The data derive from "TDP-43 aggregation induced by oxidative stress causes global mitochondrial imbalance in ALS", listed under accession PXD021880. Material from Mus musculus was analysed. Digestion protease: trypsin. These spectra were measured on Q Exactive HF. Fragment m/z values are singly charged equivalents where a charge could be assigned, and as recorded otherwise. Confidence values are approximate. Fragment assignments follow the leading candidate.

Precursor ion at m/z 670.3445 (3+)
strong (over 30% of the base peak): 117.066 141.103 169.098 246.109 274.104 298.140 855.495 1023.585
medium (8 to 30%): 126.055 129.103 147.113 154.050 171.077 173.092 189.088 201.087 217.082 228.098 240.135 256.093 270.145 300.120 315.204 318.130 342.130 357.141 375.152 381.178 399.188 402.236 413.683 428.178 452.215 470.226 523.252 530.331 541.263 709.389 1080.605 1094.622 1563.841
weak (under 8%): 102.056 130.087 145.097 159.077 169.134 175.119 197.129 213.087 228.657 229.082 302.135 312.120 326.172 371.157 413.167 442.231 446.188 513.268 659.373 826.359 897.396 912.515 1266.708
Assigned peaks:
  147.11 y1
  315.20 y3
  402.24 y4
  530.33 y5
  659.37 y6
  855.50 y8
  1023.59 y10
  1094.62 y11
  1266.71 y13
  1563.84 y16
  274.10 b2
  375.15 b3
  446.19 b4
  129.10 y1-H2O
  130.09 y1-NH3
  256.09 b2-H2O
  357.14 b3-H2O
  428.18 b4-H2O
  826.36 b8-H2O
  897.40 b9-H2O
  246.11 a2
  141.10 int. AP-CO
  145.10 int. TA-CO
  169.10 int. AP
  169.13 int. PV-CO
  173.09 int. TA
  197.13 int. PV
  201.09 int. AE
  240.14 int. APA
  270.15 int. TAP
  298.14 int. PAE
  302.14 int. AET
  326.17 int. PVE
  399.19 int. PAET
  442.23 int. EKSP
  470.23 int. PAETA
  541.26 int. PAETAA
  102.06 imm E
Proposed peptide: SE(cam)TAPAETAAPAPVEKSPAK, probability 40% / (cam)-SETAPAETAAPAPVEKSPAK, probability 35% / none of these, probability 25%
Neutral mass: 2008.012 Da